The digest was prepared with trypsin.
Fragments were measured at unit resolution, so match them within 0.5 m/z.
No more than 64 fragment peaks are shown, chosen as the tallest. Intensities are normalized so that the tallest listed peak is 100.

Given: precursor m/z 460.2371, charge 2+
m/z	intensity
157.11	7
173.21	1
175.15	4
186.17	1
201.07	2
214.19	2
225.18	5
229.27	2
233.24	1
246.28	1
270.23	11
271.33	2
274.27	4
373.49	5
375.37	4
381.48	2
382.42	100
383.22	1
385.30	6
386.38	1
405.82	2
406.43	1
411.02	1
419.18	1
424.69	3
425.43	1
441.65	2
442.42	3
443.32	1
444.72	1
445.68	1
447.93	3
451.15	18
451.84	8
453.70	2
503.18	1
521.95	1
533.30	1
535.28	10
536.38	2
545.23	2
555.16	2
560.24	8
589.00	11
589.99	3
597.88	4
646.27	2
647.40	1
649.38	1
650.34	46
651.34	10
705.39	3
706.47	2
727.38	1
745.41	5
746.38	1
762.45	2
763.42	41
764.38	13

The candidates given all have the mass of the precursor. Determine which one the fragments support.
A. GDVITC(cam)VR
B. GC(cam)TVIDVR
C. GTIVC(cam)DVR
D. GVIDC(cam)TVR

Answer: D

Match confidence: 99%
Assignments:
175.15: y1 +R
274.27: y2 +V
375.37: y3 +T
535.28: y4 +C(cam)
650.34: y5 +D
763.42: y6 +I
382.42: y6^2
270.23: b3 +GVI
385.30: b4 +D
545.23: b5 +C(cam)
646.27: b6 +T
451.15: precursor-H2O^2
386.38: b4 isotope
536.38: y4 isotope
647.40: b6 isotope
651.34: y5 isotope
764.38: y6 isotope